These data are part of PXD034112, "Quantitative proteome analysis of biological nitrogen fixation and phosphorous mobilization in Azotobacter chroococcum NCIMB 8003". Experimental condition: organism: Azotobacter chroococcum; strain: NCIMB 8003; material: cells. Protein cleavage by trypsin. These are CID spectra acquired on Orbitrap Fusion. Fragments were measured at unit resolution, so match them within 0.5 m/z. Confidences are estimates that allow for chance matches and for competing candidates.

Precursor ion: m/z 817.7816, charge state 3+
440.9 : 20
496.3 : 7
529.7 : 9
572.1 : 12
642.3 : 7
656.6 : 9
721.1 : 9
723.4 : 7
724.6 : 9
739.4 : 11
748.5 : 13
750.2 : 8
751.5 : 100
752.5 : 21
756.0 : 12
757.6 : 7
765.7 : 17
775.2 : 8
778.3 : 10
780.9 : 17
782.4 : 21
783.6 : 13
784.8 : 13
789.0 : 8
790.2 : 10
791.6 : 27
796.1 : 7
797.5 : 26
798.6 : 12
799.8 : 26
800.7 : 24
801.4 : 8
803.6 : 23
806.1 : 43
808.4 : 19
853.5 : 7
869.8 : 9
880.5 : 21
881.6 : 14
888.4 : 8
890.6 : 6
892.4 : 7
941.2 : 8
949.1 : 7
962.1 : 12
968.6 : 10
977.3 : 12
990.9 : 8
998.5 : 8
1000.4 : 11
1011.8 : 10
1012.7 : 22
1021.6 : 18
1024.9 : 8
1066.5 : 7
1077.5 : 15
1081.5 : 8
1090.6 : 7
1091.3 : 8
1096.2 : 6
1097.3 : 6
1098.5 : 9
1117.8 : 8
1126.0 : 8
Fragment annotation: 440.9 -> y7^2 | 721.1 -> b15^2 | 751.5 -> y13^2 | 799.8 -> y14^2 | 853.5 -> b9 | 880.5 -> y7 | 881.6 -> y7+i | 949.1 -> y17^2 | 1077.5 -> y20^2 | 1090.6 -> b21^2 | 1098.5 -> y9 | 1126.0 -> y21^2
Best candidate: LSPLSGAARPVSC(+57.02)GSMPLLERPR (confident)
PTMs: carbamidomethylation on C13; Formula: C104H179N33O31S2; Precursor error: +14.0 ppm; Bonds covered: 9 of 22; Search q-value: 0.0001; Residues whose order the peaks leave open: L1-S2, L4-G6, A7-R9, V11-G14, P17-R21, P22-R23